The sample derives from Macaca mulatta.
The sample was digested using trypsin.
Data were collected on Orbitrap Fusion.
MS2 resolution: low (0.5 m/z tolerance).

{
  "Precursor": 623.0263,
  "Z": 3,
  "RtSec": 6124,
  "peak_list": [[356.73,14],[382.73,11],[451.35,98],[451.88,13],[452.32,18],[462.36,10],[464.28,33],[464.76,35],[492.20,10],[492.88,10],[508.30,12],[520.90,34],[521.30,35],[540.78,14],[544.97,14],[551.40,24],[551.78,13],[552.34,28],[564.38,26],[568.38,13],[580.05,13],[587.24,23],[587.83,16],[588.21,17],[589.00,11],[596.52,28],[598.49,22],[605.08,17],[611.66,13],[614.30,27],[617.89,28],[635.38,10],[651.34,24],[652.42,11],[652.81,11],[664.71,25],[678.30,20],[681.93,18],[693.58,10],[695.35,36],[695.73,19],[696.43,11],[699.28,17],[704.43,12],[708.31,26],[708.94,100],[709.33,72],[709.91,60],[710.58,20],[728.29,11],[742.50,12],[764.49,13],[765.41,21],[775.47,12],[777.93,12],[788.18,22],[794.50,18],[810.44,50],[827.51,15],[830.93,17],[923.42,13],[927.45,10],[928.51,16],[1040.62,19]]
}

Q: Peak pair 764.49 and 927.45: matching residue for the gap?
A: Peak-to-peak difference 162.96; matches tyrosine (Y), residue mass 163.06.

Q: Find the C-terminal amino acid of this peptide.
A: Lysine, K.

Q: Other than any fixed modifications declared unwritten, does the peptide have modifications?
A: Modified: yes (a TMTpro tag on the N-terminus and a TMTpro tag on K10).

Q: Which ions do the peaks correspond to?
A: {"451.35": "y1 +K(+304.21)", "598.49": "y2 +F", "827.51": "y4 +DN", "552.34": "y6^2+ +YL", "587.83": "y7^2+ +A", "764.49": "b4", "927.45": "b5 +Y", "464.76": "b5^2+", "1040.62": "b6 +L", "521.30": "b6^2+", "635.38": "b8^2+ +DN", "708.94": "b9^2+ +F"}

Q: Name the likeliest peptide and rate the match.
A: (+304.21)-LQFAYLDNFK(+304.21)
Probability correct: 99%

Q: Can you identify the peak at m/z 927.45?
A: Ion: b5. m/z: 927.45. Corresponds to the first 5 residues (LQFAY), charge 1+.

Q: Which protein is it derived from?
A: Contactin 4 (CNTN4, F7GQV0), residues 116 to 125.